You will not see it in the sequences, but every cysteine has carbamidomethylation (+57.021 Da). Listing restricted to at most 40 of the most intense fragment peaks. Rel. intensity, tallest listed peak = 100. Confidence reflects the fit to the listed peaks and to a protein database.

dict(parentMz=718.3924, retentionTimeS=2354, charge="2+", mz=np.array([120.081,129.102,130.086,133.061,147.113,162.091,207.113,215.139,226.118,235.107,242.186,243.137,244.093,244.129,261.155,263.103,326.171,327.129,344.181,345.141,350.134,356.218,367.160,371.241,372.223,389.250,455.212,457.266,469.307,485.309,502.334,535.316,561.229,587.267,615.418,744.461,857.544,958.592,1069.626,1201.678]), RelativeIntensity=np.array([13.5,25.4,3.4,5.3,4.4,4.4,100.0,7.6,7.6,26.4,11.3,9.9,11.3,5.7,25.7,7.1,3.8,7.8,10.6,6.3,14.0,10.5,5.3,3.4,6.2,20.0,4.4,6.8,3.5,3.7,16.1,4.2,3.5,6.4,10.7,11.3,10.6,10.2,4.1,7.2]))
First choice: SFDQTLEILKNK
Certainty: near certain
Lower-ranked matches: -
Modifications: none | Formula: C64H106N16O21 | Error: -1.1 ppm | Explained intensity: 90% | Cleavages seen: 10 of 11
Annotation: a2 = 207.113, b2 = 235.107, y2 = 261.155, y1-H2O = 129.102, y3 = 389.250, y4 = 502.334, b3 = 350.134, immonium F = 120.081, int DQ = 244.093, int LK = 242.186, y6 = 744.461, y5 = 615.418, int TLE = 344.181, y7 = 857.544, int LEI = 356.218, y8 = 958.592, int DQT-H2O = 327.129, int TL = 215.139, y10 = 1201.678, int FD = 263.103, int TLEI = 457.266, int DQT = 345.141, y3-NH3 = 372.223, y2-NH3 = 244.129, y1 = 147.113, y9-NH3(2+) = 535.316, y9-NH3 = 1069.626, int TLE-H2O = 326.171, y4-NH3 = 485.309, b5-H2O = 561.229, y3-H2O = 371.241, y1-NH3 = 130.086

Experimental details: Conditions of this sample: run type: standard. MS/MS fragmentation: HCD. Sample: chemically synthesised peptides.